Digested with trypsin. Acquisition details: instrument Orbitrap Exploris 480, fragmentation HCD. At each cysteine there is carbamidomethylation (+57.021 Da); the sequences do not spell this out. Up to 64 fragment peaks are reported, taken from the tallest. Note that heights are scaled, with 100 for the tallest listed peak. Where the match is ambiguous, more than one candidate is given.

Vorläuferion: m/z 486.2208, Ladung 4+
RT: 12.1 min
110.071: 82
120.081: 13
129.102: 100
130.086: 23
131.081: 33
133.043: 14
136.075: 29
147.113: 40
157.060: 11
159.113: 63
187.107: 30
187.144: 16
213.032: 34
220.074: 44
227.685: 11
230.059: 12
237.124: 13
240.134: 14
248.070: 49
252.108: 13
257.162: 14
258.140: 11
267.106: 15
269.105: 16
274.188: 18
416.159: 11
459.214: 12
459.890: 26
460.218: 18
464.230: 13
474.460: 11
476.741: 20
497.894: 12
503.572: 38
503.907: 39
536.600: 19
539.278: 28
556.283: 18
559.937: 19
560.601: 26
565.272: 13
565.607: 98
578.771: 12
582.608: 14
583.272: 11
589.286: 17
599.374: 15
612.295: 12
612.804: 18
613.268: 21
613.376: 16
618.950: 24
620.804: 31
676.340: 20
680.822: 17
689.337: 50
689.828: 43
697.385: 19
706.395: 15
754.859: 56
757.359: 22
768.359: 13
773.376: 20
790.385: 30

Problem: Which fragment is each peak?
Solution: imm H at 110.07, y1-H2O at 129.10, y1-NH3 at 130.09, imm C(cam) at 133.04, imm Y at 136.08, y1 at 147.11, int SV-CO at 159.11, int SV at 187.11, a2 at 220.07, b2-H2O at 230.06, b2 at 248.07, int HN at 252.11, y2-H2O at 257.16, y2-NH3 at 258.14, int HE at 267.11, int MH at 269.11, b7++ at 416.16, y11+++ at 459.89, y7++ at 464.23, y12+++ at 503.57, y12+++ M+1 at 503.91, y13+++ at 536.60, y4 at 539.28, y9++ at 556.28, y14+++ at 565.61, y10-NH3++ at 612.30, y15+++ at 618.95, y10++ at 620.80, y5 at 676.34, y11-NH3++ at 680.82, y11++ at 689.34, y12++ at 754.86, y6 at 790.39

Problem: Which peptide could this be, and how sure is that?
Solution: SCSVMHEALHNHYTQK
Assignment confidence: confident, 99%